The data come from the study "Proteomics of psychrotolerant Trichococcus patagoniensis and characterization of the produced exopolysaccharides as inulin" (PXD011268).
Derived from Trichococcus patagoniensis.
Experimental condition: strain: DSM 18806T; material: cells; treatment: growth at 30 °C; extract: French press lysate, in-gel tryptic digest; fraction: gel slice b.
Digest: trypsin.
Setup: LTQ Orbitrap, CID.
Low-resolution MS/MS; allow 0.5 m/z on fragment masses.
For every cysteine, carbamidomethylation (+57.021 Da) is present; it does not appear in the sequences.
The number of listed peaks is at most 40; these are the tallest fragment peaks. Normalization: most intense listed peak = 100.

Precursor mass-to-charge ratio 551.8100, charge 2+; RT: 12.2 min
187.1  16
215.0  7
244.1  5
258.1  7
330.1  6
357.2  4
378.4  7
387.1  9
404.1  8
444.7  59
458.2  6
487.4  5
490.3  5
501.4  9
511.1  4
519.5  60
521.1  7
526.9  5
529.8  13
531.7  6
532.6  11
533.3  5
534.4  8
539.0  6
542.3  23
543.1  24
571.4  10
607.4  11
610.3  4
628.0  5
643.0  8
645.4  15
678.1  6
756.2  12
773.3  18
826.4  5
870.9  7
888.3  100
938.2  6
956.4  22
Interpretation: TIDQLQKEK, probability 0.99
PTMs: none
Calculated mass: 1101.6030 Da
Backbone bonds with an ion: 7 of 8
From protein: Exopolysaccharide biosynthesis polyprenyl glycosylphosphotransferase (C8U37_10234, A0A2T5IQ32)
Species: Trichococcus patagoniensis
Peak identities:
a2: 187.1
b2: 215.0
y2-H2O: 258.1
b3: 330.1
y3-NH3 or y6++: 387.1
y3: 404.1
y7++: 444.7
b4: 458.2
y8++: 501.4
b5: 571.4
y5: 645.4
y6-NH3: 756.2
y6: 773.3
y7: 888.3
b8: 956.4